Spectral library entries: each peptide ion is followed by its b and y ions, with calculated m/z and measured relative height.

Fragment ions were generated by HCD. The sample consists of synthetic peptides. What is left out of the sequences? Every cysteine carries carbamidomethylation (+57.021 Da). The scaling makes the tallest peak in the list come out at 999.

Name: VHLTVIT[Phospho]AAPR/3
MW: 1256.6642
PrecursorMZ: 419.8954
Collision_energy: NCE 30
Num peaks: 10
136.589 80 y2(2+)
175.119 290 y1
237.135 719 b2
272.172 539 y2
343.209 789 y3
350.219 290 b3
414.246 999 y4
451.266 490 b4
550.335 619 b5
663.419 140 b6

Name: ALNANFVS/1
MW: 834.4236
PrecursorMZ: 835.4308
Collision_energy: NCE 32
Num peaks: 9
185.128 270 b2
205.118 40 y2
299.171 999 b3
352.187 30 y3
370.208 509 b4
466.230 40 y4
484.251 230 b5
631.320 829 b6
730.388 80 b7

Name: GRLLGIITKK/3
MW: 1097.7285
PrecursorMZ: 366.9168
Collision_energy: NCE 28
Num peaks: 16
147.113 110 y1
214.130 70 b2
245.173 110 y4(2+)
249.163 20 b5(2+)
275.208 150 y2
301.715 10 y5(2+)
327.214 160 b3
330.226 20 y6(2+)
376.255 460 y3
440.298 70 b4
489.340 490 y4
497.319 999 b5
602.424 40 y5
610.404 420 b6
659.445 80 y6
723.488 20 b7

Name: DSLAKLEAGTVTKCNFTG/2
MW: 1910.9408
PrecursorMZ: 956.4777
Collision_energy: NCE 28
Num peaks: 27
316.150 659 b3
387.187 999 b4
515.282 210 b5
598.229 220 y5
628.366 979 b6
726.324 390 y6
737.882 250 b14(2+)
757.409 899 b7
763.388 549 y14(2+)
794.904 579 b15(2+)
798.906 270 y15(2+)
827.372 699 y7
828.446 619 b8
868.438 739 b16(2+)
885.468 260 b9
898.964 519 y17(2+)
918.962 509 b17(2+)
926.440 220 y8
986.515 150 b10
1027.488 260 y9
1084.509 500 y10
1085.584 360 b11
1155.546 629 y11
1186.631 220 b12
1284.589 410 y12
1314.726 150 b13
1397.673 340 y13

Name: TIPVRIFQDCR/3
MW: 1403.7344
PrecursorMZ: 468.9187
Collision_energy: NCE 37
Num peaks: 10
175.119 250 y1
215.139 80 b2
335.150 999 y2
450.177 50 y3
497.748 60 y7(2+)
547.282 170 y8(2+)
578.235 40 y4
595.809 559 y9(2+)
725.304 80 y5
838.388 100 y6

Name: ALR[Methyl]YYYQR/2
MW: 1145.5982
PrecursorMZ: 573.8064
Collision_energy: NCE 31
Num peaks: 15
175.119 669 y1
185.128 140 b2
303.178 70 y2
341.190 20 b5(2+)
355.245 140 b3
422.721 20 b6(2+)
466.241 180 y3
481.746 90 y6(2+)
486.751 30 b7(2+)
518.309 80 b4
629.304 380 y4
681.372 410 b5
792.367 999 y5
844.435 529 b6
972.494 519 b7

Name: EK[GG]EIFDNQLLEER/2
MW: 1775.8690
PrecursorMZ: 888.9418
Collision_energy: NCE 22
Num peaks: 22
175.119 130 y1
304.162 190 y2
372.188 260 b2
433.204 350 y3
501.230 220 b3
546.288 290 y4
614.314 190 b4
659.372 130 y5
761.383 130 b5
787.431 70 y6
824.420 90 y12(2+)
876.410 130 b6
901.474 270 y7
990.453 60 b7
1016.501 460 y8
1118.511 70 b8
1163.569 999 y9
1231.595 90 b9
1276.653 380 y10
1344.679 120 b10
1405.696 430 y11
1473.722 70 b11

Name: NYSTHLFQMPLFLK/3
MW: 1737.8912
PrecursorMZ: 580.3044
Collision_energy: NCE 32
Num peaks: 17
147.113 220 y1
260.197 190 y2
278.114 100 b2
309.205 230 y5(2+)
407.265 210 y3
520.349 70 y4
617.402 999 y5
637.360 230 y10(2+)
687.884 40 y11(2+)
731.400 240 y12(2+)
748.443 310 y6
812.931 70 y13(2+)
863.405 40 b7
876.501 120 y7
991.463 90 b8
1023.570 330 y8
1136.654 180 y9

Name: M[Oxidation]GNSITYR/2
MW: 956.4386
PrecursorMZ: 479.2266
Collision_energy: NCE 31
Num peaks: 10
175.119 320 y1
205.064 380 b2
319.107 160 b3
338.182 250 y2
406.139 80 b4
439.230 999 y3
552.314 370 y4
639.346 829 y5
753.389 450 y6
810.410 539 y7

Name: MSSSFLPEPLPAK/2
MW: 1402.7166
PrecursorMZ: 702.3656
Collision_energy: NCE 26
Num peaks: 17
147.113 20 y1
219.080 70 b2
306.112 30 b3
315.203 180 y3
376.221 20 y7(2+)
393.144 40 b4
525.340 130 y5
540.212 40 b5
653.296 100 b6
751.435 999 y7
864.519 290 y8
879.392 20 b8
1011.587 210 y9
1089.529 30 b10
1098.619 100 y10
1185.651 90 y11
1272.683 50 y12

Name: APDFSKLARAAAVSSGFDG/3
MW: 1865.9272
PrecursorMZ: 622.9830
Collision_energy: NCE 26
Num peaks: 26
169.097 30 b2
191.066 470 y2
284.124 40 b3
338.135 40 y3
395.156 10 y4
431.193 30 b4
482.188 10 y5
493.775 10 b9(2+)
518.225 10 b5
529.293 200 b10(2+)
564.812 40 b11(2+)
569.220 20 y6
600.330 190 b12(2+)
646.320 20 b6
649.864 340 b13(2+)
693.380 240 b14(2+)
718.878 30 y15(2+)
736.896 160 b15(2+)
759.404 10 b7
765.407 999 b16(2+)
830.441 100 b8
838.941 400 b17(2+)
849.926 20 y17(2+)
896.455 30 b18(2+)
1057.579 110 b10
1529.807 10 b16

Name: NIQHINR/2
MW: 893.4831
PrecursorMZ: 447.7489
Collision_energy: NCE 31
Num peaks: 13
175.119 140 y1
228.134 210 b2
270.156 160 y4(2+)
289.162 210 y2
334.185 70 y5(2+)
356.193 70 b3
390.727 90 y6(2+)
402.246 330 y3
493.252 80 b4
539.305 849 y4
606.336 20 b5
667.363 999 y5
780.448 30 y6

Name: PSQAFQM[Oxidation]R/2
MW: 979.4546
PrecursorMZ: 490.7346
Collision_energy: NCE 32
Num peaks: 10
175.119 288 y1
185.092 423 b2
313.151 250 b3
322.154 58 y2
384.188 135 b4
450.213 250 y3
597.281 500 y4
668.318 711 y5
796.377 519 y6
883.409 999 y7